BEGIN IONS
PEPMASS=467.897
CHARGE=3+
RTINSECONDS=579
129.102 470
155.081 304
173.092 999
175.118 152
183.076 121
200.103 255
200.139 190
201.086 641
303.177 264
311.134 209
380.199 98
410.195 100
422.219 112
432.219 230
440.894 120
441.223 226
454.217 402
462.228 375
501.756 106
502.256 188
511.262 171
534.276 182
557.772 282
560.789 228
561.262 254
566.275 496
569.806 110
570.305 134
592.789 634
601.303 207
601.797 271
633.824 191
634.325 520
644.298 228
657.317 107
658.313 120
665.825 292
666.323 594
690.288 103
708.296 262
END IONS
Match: not identified
Precursor neutral mass: 1400.669 Da

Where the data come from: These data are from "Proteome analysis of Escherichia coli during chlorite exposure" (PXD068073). The sample comes from Escherichia coli. Enzymatic digestion was performed using trypsin. What were the spectra measured on? Orbitrap Astral.